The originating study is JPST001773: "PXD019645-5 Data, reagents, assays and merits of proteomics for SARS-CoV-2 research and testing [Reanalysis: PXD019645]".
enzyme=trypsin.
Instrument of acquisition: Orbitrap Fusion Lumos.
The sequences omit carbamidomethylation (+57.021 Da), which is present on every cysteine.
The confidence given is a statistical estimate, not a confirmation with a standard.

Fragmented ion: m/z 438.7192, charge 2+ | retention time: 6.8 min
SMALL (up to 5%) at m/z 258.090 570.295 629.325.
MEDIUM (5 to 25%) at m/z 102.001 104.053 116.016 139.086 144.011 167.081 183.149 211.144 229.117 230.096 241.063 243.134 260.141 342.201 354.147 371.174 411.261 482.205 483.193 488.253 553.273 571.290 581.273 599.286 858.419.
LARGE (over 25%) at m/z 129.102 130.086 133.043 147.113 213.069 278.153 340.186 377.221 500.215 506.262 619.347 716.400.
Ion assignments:
y1 +K	147.11
y2 +M	278.15
y3 +V	377.22
y4 +E	506.26
y5 +L	619.35
y6 +P	716.40
b2 +CP	258.09
b3 +L	371.17
b4 +E	500.22
b5 +V	599.29
y1-H2O	129.10
y1-NH3	130.09
y2-H2O	260.14
y4-H2O	488.25
b4-H2O	482.21
b5-H2O	581.27
a1	133.04
a2	230.10
a5	571.29
internal PL-CO	183.15
internal PL	211.14
internal EV	229.12
internal LE	243.13
internal PLE	340.19
internal LEV	342.20
internal PLEVM	570.30
imm M	104.05
First choice: CPLEVMK (very strong)
Calculated monoisotopic mass: 875.4245 Da | Backbone bonds with an ion: 6 of 6 | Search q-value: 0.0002 | Order not shown by the fragments: none